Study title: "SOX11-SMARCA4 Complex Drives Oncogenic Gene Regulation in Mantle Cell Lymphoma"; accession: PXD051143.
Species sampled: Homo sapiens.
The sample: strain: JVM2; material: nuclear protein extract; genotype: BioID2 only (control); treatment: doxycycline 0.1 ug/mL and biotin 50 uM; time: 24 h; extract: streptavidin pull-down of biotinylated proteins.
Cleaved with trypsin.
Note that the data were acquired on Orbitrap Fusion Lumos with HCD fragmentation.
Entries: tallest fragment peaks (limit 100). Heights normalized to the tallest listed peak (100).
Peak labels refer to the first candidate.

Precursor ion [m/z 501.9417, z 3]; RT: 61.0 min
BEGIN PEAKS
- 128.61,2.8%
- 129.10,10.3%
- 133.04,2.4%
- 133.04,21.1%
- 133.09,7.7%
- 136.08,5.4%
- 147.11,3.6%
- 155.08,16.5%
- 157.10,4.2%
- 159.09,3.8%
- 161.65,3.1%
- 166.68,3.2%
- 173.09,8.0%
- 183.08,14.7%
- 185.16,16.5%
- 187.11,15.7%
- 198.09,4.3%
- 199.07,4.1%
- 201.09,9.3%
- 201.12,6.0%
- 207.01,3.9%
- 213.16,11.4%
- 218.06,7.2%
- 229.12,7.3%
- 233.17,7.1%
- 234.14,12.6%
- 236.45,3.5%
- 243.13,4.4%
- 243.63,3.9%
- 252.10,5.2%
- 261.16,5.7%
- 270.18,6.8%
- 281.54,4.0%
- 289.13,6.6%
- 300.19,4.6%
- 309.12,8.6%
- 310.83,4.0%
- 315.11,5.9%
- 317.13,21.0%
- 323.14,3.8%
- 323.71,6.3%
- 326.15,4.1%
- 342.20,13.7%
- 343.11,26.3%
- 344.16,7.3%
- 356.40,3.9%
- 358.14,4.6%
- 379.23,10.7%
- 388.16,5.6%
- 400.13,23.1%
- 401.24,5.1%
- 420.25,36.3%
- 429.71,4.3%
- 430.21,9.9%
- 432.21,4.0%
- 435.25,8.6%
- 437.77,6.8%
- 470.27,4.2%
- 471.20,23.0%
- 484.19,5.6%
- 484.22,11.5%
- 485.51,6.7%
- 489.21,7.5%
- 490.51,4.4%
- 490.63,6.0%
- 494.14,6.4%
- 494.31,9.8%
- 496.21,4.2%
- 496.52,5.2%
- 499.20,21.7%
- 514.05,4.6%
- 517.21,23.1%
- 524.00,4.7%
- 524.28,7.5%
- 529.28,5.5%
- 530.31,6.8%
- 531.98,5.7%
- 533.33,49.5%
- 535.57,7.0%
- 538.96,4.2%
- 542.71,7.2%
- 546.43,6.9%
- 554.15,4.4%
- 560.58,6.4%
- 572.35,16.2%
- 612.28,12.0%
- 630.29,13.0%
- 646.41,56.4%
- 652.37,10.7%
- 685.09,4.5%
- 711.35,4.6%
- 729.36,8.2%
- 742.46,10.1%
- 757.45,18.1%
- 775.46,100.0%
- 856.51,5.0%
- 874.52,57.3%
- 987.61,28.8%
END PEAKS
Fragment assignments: y1 147.11, y2 234.14, y3 420.25, y4 533.33, y5 646.41, y5++ 323.71, y6 775.46, y7 874.52, y7++ 437.77, y8 987.61, y8++ 494.31, y10++ 572.35, y11++ 652.37, y11+++ 435.25, b2 201.09, b5 517.21, b6 630.29, b7 729.36, y1-H2O 129.10, y6-H2O 757.45, y6-H2O++ 379.23, y7-H2O 856.51, b2-H2O 183.08, b3-H2O 343.11, b4-H2O 400.13, b5-H2O 499.20, b6-H2O 612.28, b7-H2O 711.35, a2 173.09, a5 489.21, internal GV 157.10, internal VI-CO 185.16, internal VE-CO 201.12, internal VI 213.16, internal C[Carbamidomethyl]G 218.06, internal VE 229.12, internal EL 243.13, internal GVI 270.18, internal IK[Carboxymethyl] 300.19, internal C[Carbamidomethyl]GV 317.13, internal IVE 342.20, internal AC[Carbamidomethyl]GV 388.16, internal C[Carbamidomethyl]GVI 430.21, immonium C(cam) 133.04
Likeliest peptide: EAC[Carbamidomethyl]GVIVELIK[Carboxymethyl]SK
ID confidence: 75%
Could also be: -
Measured neutral mass: 1502.803 Da